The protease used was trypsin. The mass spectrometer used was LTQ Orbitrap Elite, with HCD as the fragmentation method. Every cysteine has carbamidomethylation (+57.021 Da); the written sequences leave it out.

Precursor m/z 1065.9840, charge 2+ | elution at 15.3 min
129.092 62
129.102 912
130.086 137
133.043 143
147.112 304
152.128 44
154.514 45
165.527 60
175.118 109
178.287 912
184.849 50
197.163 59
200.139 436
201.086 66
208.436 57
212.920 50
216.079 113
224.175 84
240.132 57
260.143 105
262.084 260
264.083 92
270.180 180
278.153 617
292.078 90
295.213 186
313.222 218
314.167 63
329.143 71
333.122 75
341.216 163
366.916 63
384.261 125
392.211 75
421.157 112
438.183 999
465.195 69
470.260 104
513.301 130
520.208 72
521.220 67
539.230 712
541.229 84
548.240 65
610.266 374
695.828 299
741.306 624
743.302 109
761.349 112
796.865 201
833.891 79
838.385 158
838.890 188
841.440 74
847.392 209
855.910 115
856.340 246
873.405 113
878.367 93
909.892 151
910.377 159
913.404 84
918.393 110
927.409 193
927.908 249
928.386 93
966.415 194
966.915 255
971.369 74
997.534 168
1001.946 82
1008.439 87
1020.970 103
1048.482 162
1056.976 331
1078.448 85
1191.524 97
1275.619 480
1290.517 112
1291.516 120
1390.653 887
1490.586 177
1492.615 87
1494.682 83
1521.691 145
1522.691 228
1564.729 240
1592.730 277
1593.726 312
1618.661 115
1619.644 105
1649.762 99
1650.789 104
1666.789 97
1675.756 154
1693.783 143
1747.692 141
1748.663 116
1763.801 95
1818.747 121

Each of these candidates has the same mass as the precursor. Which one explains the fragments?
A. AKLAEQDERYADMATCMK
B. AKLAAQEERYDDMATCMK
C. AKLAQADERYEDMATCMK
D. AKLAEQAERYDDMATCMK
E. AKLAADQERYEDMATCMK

The peptide is AKLAEQAERYDDMATCMK (D).

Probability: 99%
Explained peaks: y3 438.183, y1-H2O 129.102, b12 1390.653, y4 539.230, y6 741.306, y2 278.153, b11 1275.619, b2 200.139, y5 610.266, parent-H2O++ 1056.976, b14 iso1 1593.726, y1 147.112, b12++ 695.828, b14 1592.730, int. TC 262.084, y16++ iso1 966.915, b16++ iso1 927.908, y7 856.340, a14 1564.729, b13 iso1 1522.691, b3 313.222, b15++ 847.392, b14++ 796.865, y16++ 966.415, b16++ 927.409, b15-NH3++ 838.890, b3-H2O 295.213, y12 1490.586, b9 997.534, b15-H2O++ 838.385, b15-H2O 1675.756, b13 1521.691, Imm-C(cam) 133.043, b15 1693.783, y14 1747.692, y1-NH3 130.086, b5 513.301, b4 384.261, y15 1818.747, y10 iso1 1291.516, y13 1618.661, y10 1290.517, b13++ 761.349, y3-NH3 421.157, b16-H2O++ 918.393, y2-H2O 260.143, int. CM-CO 264.083, int. CM 292.078, int. ATC 333.122, y8 971.369, b8 841.440, int. AEQ 329.143, y4-H2O 521.220, int. AE 201.086